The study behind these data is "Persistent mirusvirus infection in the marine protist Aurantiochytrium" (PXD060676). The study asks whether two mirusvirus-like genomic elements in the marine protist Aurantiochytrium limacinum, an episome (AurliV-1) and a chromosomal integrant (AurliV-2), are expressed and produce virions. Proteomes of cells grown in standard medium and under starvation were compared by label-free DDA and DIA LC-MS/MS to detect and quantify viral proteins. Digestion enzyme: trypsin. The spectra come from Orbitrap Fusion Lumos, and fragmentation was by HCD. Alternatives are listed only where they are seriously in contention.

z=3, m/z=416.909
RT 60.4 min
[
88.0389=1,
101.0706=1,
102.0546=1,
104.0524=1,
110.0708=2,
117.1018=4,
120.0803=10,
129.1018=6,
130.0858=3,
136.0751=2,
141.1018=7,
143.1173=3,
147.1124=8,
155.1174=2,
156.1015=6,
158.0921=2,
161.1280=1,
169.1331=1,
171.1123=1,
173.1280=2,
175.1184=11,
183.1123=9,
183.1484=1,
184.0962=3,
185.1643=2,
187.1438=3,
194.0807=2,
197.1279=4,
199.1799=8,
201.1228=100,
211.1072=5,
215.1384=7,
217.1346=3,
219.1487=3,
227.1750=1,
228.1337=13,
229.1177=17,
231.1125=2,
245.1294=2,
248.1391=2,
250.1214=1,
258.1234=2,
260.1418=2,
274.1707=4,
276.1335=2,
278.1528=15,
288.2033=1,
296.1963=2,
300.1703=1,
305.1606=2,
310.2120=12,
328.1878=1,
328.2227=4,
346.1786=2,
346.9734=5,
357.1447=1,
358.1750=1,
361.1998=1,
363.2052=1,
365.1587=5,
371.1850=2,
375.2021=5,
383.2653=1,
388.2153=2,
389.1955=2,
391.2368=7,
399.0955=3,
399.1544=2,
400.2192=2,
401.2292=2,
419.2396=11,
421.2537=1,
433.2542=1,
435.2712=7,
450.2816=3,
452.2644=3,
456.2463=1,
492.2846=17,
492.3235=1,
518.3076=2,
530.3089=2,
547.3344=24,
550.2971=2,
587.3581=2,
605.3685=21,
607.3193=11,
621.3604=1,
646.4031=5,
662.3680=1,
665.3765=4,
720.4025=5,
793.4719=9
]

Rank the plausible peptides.
DIVQFVPFRK
Match probability: 99%

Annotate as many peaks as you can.
201.1228 = a2, 547.3344 = y4, 229.1177 = b2, 228.1337 = int VQ, 120.0803 = F immonium, 793.4719 = y6, 147.1124 = y1, 129.1018 = y1-H2O, 211.1072 = b2-H2O, 646.4031 = y5, 375.2021 = int VQF, 274.1707 = y4++, 197.1279 = int VP, 130.0858 = y1-NH3, 217.1346 = int PF-CO, 450.2816 = y3, 530.3089 = y4-NH3, 245.1294 = int PF, 401.2292 = int PFR, 248.1391 = int QF-CO, 276.1335 = int QF, 88.0389 = a1, 433.2542 = y3-NH3, 169.1331 = int VP-CO, 328.1878 = b3, 101.0706 = Q immonium, 456.2463 = b4

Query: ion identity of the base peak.
It is a2 at m/z 201.1228: the first 2 residues (DI), charge 1+, minus CO.

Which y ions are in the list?
y1, y3, y4, y5 and y6.

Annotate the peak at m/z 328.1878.
m/z 328.1878, ion b3, the first 3 residues (DIV), charge 1+.

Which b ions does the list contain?
b2, b3 and b4.